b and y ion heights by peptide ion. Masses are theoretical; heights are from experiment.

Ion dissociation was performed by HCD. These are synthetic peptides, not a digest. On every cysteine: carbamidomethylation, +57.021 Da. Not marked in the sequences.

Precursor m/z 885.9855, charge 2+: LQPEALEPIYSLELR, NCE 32
{175.119, 53} = y1;
{242.150, 283} = b2;
{288.203, 106} = y2;
{339.203, 4} = b3;
{417.246, 22} = y3;
{468.245, 8} = b4;
{495.785, 30} = y8(2+);
{530.330, 21} = y4;
{539.282, 24} = b5;
{560.306, 2} = y9(2+);
{617.362, 71} = y5;
{652.366, 15} = b6;
{765.414, 103} = y13(2+);
{780.425, 76} = y6;
{781.409, 42} = b7;
{893.509, 27} = y7;
{990.562, 1000} = y8;
{991.546, 564} = b9;
{1119.604, 269} = y9;
{1232.688, 144} = y10;
{1303.726, 153} = y11;
{1432.768, 41} = y12;
{1529.821, 358} = y13

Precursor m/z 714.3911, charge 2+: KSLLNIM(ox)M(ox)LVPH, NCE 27
{156.077, 173} = y1;
{216.134, 13} = b2;
{253.130, 1000} = y2;
{329.218, 17} = b3;
{352.198, 38} = y3;
{408.736, 14} = b7(2+);
{442.302, 34} = b4;
{465.282, 3} = y4;
{482.254, 42} = b8(2+);
{493.744, 2} = y8(2+);
{538.796, 24} = b9(2+);
{556.345, 12} = b5;
{588.330, 8} = b10(2+);
{606.828, 3} = y10(2+);
{612.317, 7} = y5;
{636.856, 5} = b11(2+);
{669.429, 26} = b6;
{759.353, 19} = y6;
{816.465, 11} = b7;
{872.437, 14} = y7;
{963.500, 14} = b8;
{986.480, 29} = y8;
{1076.584, 33} = b9;
{1099.564, 11} = y9;
{1175.653, 272} = b10;
{1212.648, 4} = y10;
{1272.705, 4} = b11;
{1299.680, 9} = y11

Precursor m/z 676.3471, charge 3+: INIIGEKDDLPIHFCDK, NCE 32
{147.113, 200} = y1;
{228.134, 1000} = b2;
{262.140, 64} = y2;
{341.218, 308} = b3;
{353.652, 132} = y5(2+);
{422.170, 157} = y3;
{458.721, 248} = y7(2+);
{515.263, 163} = y8(2+);
{569.239, 289} = y4;
{694.337, 128} = y11(2+);
{706.298, 365} = y5;
{787.369, 325} = y13(2+);
{819.382, 91} = y6;
{843.911, 287} = y14(2+);
{900.453, 141} = y15(2+);
{916.435, 412} = y7;
{957.475, 126} = y16(2+);
{998.515, 162} = b9;
{1029.519, 95} = y8;
{1111.599, 38} = b10;
{1144.546, 65} = y9;
{1259.573, 108} = y10

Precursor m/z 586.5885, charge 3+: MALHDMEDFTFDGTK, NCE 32
{147.113, 140} = y1;
{203.085, 121} = b2;
{248.160, 85} = y2;
{284.142, 27} = y5(2+);
{284.631, 73} = b5(2+);
{305.182, 616} = y3;
{316.169, 17} = b3;
{334.666, 49} = y6(2+);
{350.151, 16} = b6(2+);
{408.200, 39} = y7(2+);
{414.673, 27} = b7(2+);
{420.209, 411} = y4;
{453.228, 135} = b4;
{472.186, 114} = b8(2+);
{567.277, 802} = y5;
{568.255, 492} = b5;
{596.244, 26} = b10(2+);
{668.325, 1000} = y6;
{699.295, 210} = b6;
{721.798, 146} = y12(2+);
{778.340, 32} = y13(2+);
{813.859, 73} = y14(2+);
{815.393, 254} = y7;
{828.338, 139} = b7;
{930.420, 242} = y8;
{943.365, 618} = b8;
{1059.463, 59} = y9;
{1090.433, 78} = b9;
{1190.503, 32} = y10;
{1305.530, 65} = y11

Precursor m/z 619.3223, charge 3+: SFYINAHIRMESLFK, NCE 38
{147.113, 1000} = y1;
{204.136, 106} = y3(2+);
{235.108, 605} = b2;
{294.181, 719} = y2;
{398.171, 130} = b3;
{407.265, 105} = y3;
{494.297, 99} = y4;
{580.816, 135} = y9(2+);
{616.334, 158} = y10(2+);
{673.356, 411} = y11(2+);
{729.898, 314} = y12(2+);
{754.380, 89} = y6;
{811.430, 367} = y13(2+);
{910.482, 145} = y7;
{1023.566, 216} = y8;
{1160.625, 168} = y9;
{1231.662, 101} = y10

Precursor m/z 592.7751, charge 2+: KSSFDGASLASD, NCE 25
{134.045, 112} = y1;
{216.134, 13} = b2;
{221.077, 1000} = y2;
{292.114, 181} = y3;
{303.166, 8} = b3;
{347.164, 2} = b7(2+);
{390.680, 21} = b8(2+);
{405.198, 31} = y4;
{447.222, 104} = b9(2+);
{450.235, 27} = b4;
{482.740, 225} = b10(2+);
{492.230, 47} = y5;
{526.256, 205} = b11(2+);
{563.267, 6} = y6;
{565.262, 57} = b5;
{620.289, 11} = y7;
{622.283, 11} = b6;
{693.320, 106} = b7;
{735.316, 10} = y8;
{780.352, 189} = b8;
{882.384, 4} = y9;
{893.436, 437} = b9;
{964.473, 700} = b10;
{1051.505, 37} = b11

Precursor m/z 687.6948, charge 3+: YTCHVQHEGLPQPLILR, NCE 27
{175.119, 47} = y1;
{265.118, 47} = b2;
{288.203, 31} = y2;
{306.216, 51} = y5(2+);
{370.245, 5} = y6(2+);
{401.287, 27} = y3;
{418.771, 666} = y7(2+);
{425.149, 14} = b3;
{463.701, 85} = b7(2+);
{475.313, 14} = y8(2+);
{514.371, 20} = y4;
{528.222, 192} = b8(2+);
{556.733, 593} = b9(2+);
{562.208, 34} = b4;
{568.345, 7} = y10(2+);
{611.424, 789} = y5;
{613.275, 606} = b10(2+);
{636.875, 55} = y11(2+);
{661.276, 64} = b5;
{661.801, 52} = b11(2+);
{700.904, 22} = y12(2+);
{725.830, 149} = b12(2+);
{739.482, 76} = y6;
{750.438, 40} = y13(2+);
{789.335, 66} = b6;
{818.968, 86} = y14(2+);
{830.899, 13} = b14(2+);
{836.535, 1000} = y7;
{887.441, 7} = b15(2+);
{898.983, 115} = y15(2+);
{926.394, 46} = b7;
{949.507, 21} = y16(2+);
{949.619, 16} = y8;
{1006.641, 125} = y9;
{1055.436, 24} = b8;
{1112.458, 62} = b9;
{1135.683, 43} = y10;
{1225.542, 270} = b10

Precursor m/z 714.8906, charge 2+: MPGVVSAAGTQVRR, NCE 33
{175.119, 731} = y1;
{229.101, 169} = b2;
{286.122, 298} = b3;
{385.190, 370} = b4;
{484.259, 311} = b5;
{600.844, 396} = y12(2+);
{649.370, 1000} = y13(2+);
{945.522, 360} = y9;
{1044.591, 337} = y10;
{1254.662, 229} = b13

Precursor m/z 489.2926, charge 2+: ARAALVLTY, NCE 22
{182.081, 425} = y1;
{242.156, 3} = b5(2+);
{283.129, 639} = y2;
{291.690, 19} = b6(2+);
{348.232, 129} = b7(2+);
{370.220, 6} = b4;
{396.213, 69} = y3;
{398.756, 283} = b8(2+);
{483.304, 65} = b5;
{495.281, 10} = y4;
{582.372, 425} = b6;
{695.456, 1000} = b7;
{796.504, 539} = b8

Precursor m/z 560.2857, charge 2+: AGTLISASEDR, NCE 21
{129.066, 7} = b2;
{175.119, 16} = y1;
{230.114, 116} = b3;
{290.146, 27} = y2;
{343.198, 292} = b4;
{389.190, 11} = y7(2+);
{419.188, 39} = y3;
{445.733, 40} = y8(2+);
{456.282, 331} = b5;
{496.256, 74} = y9(2+);
{506.221, 169} = y4;
{524.767, 15} = y10(2+);
{543.314, 67} = b6;
{577.258, 220} = y5;
{614.351, 38} = b7;
{664.290, 1000} = y6;
{701.383, 9} = b8;
{777.374, 460} = y7;
{830.425, 4} = b9;
{890.458, 68} = y8;
{945.452, 5} = b10;
{991.505, 6} = y9;
{1048.527, 3} = y10

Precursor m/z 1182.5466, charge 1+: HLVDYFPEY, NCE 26
{251.150, 110} = b2;
{350.219, 77} = b3;
{408.177, 144} = y3;
{465.246, 137} = b4;
{555.245, 42} = y4;
{628.309, 289} = b5;
{718.308, 4} = y5;
{775.377, 1000} = b6;
{872.430, 23} = b7;
{932.404, 18} = y7;
{1001.473, 89} = b8;
{1045.488, 5} = y8

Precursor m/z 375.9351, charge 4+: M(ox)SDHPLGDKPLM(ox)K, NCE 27
{147.113, 621} = y1;
{235.075, 55} = b2;
{252.646, 674} = y4(2+);
{268.814, 57} = y7(3+);
{294.148, 236} = y2;
{316.694, 208} = y5(2+);
{338.860, 960} = y9(3+);
{350.102, 360} = b3;
{374.207, 161} = y6(2+);
{384.546, 141} = y10(3+);
{402.718, 1000} = y7(2+);
{407.232, 247} = y3;
{422.889, 276} = y11(3+);
{451.899, 275} = y12(3+);
{459.260, 415} = y8(2+);
{487.161, 114} = b4;
{504.285, 937} = y4;
{507.786, 848} = y9(2+);
{632.380, 86} = y5;
{804.428, 177} = y7

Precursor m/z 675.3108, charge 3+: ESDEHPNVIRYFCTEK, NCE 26
{147.113, 98} = y1;
{217.082, 19} = b2;
{598.210, 106} = b5;
{665.335, 34} = y10(2+);
{713.861, 1000} = y11(2+);
{782.390, 242} = y12(2+);
{824.365, 24} = b13(2+);
{846.912, 61} = y13(2+);
{874.888, 34} = b14(2+);
{904.425, 95} = y14(2+);
{939.410, 80} = b15(2+);
{947.941, 37} = y15(2+)

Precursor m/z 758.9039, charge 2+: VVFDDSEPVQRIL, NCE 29
{132.102, 4} = y1;
{199.144, 560} = b2;
{245.186, 22} = y2;
{346.213, 49} = b3;
{363.237, 32} = y6(2+);
{401.287, 173} = y3;
{461.239, 39} = b4;
{529.346, 135} = y4;
{576.266, 29} = b5;
{628.414, 33} = y5;
{636.815, 36} = b11(2+);
{659.836, 27} = y11(2+);
{663.298, 17} = b6;
{725.467, 1000} = y6;
{792.341, 26} = b7;
{854.509, 112} = y7;
{889.394, 4} = b8;
{941.541, 200} = y8;
{988.462, 4} = b9;
{1056.568, 161} = y9;
{1116.521, 2} = b10;
{1171.595, 239} = y10;
{1272.622, 17} = b11;
{1318.664, 489} = y11;
{1417.732, 20} = y12